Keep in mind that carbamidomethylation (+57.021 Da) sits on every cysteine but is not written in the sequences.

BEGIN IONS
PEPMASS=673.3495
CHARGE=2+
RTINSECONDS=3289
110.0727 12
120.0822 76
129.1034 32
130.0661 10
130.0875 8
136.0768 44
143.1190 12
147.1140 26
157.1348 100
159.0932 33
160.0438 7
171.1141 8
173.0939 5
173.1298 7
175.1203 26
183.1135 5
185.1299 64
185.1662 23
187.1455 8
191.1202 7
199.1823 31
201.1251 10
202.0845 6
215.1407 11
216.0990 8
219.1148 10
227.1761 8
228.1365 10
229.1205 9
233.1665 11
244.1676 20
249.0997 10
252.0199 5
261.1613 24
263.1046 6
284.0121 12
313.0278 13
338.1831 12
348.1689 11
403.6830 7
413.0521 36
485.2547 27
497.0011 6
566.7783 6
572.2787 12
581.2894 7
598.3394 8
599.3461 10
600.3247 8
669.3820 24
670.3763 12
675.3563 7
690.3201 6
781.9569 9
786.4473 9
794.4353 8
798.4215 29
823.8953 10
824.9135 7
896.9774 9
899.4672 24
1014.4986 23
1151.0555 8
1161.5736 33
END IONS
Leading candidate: AIFDTQ[Deamidated]AIFYR
Confidence in the match: near certain
Modified residues: deamidation on Q6
Precursor mass error: +9.7 ppm
Matched intensity: 51%
Species: Homo sapiens
Neutral mass: 1344.684 Da
Residues whose order the peaks leave open: A1-I2
Peak labels: 175.1203 is y1, 338.1831 is y2, 485.2547 is y3, 598.3394 is y4, 669.3820 is y5, 798.4215 is y6, 899.4672 is y7, 1014.4986 is y8, 1161.5736 is y9, 581.2894 is y9 2+, 185.1299 is b2, 572.2787 is y9-H2O 2+, 157.1348 is a2, 233.1665 is int(IF-CO), 261.1613 is int(IF), 263.1046 is int(FD), 120.0822 is immonium F, 136.0768 is immonium Y

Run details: Sample from Homo sapiens. Fragmented by HCD.